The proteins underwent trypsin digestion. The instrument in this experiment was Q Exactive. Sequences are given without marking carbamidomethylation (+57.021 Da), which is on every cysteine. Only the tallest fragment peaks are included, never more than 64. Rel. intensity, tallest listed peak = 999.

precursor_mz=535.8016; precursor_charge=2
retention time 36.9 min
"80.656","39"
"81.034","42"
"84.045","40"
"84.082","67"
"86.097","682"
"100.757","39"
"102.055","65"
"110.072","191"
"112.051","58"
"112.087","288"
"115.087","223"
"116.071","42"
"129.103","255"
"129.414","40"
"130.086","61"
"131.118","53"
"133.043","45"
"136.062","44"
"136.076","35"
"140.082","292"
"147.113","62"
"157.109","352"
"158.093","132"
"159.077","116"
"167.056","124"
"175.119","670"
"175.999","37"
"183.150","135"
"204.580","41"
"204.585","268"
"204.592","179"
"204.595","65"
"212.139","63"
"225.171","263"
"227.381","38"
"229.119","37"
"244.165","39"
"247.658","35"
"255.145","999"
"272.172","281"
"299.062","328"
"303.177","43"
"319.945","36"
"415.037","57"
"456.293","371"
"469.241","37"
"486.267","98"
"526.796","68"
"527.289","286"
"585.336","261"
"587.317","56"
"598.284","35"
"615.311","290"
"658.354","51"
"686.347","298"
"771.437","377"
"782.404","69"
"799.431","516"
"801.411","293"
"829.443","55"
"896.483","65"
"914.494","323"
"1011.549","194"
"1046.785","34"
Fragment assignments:
ion	m/z
y1 +R	175.12
y2 +P	272.17
y4 +AL	456.29
y5 +E	585.34
y7 +SE	801.41
y8 +L	914.49
b4	486.27
b5 +E	615.31
b6 +A	686.35
b7 +L	799.43
b8 +P	896.48
y1-H2O	157.11
y1-NH3	158.09
y2-NH3	255.15
b4-NH3	469.24
b5-NH3	598.28
b7-NH3	782.40
a5	587.32
a6	658.35
a7	771.44
p-H2O²⁺	526.80
p-NH3²⁺	527.29
imm. E-H2O	84.05
imm. L/I	86.10
imm. E	102.06
imm. R-NH3	112.09
Call: RLSEEALPR
ID confidence: firm
Other contenders: -
Formula: C45H79N15O15 | Intensity explained: 65% | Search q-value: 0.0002 | Neutral mass: 1069.589 Da